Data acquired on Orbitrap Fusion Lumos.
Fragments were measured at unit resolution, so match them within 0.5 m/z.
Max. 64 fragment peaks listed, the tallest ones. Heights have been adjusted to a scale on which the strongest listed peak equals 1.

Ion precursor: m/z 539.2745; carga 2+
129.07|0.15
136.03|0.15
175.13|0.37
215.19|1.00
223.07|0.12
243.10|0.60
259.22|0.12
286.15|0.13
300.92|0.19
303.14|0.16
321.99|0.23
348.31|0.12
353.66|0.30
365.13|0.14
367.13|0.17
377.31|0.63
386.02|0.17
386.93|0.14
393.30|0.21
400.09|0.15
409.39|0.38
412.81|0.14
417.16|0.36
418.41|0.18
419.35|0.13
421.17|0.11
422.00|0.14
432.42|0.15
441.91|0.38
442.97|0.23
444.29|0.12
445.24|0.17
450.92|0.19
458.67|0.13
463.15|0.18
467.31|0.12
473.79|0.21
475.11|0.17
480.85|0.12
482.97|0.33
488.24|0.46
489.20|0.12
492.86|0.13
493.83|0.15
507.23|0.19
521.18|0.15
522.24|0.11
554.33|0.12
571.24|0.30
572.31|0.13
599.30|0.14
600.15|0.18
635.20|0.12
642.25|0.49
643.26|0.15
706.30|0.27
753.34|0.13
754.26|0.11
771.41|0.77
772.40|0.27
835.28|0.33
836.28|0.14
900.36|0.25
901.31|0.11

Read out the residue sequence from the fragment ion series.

The precursor's neutral mass is 1076.534 Da, given m/z 539.2745 and charge 2+.

y ladder, starting at 19.018 for water plus a proton, read from the C-terminus:
y1 175.13: +156.11 = R
y2 303.14: +128.01 = K/Q
y3 417.16: +114.02 = N
y4 488.24: +71.08 = A
y5 635.20: +146.96 = maybe F, or M(+15.99)
y6 706.30: +71.10 = A
y7 835.28: +128.98 = E
Delta mass, final y ion to intact peptide (MH+): 242.26 = a mass that would fit E + L/I, or K/Q + N

Partial sequence: {242.26}EA{146.96}AN(K/Q)R.

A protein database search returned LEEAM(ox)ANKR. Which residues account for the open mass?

The gap of 242.26 is LE, calculated 242.127.
The gap of 146.96 is M(ox), calculated 147.035.
Its calculated mass is 1076.528 Da, and the precursor gives 1076.534.

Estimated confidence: near certain, 99%
What each peak is: {"175.13": "y1", "215.19": "a2", "243.10": "b2", "286.15": "y2-NH3", "303.14": "y2", "353.66": "y6 2+", "417.16": "y3", "482.97": "y8 2+", "488.24": "y4", "489.20": "y4 13C", "635.20": "y5", "706.30": "y6", "835.28": "y7", "836.28": "y7 13C"}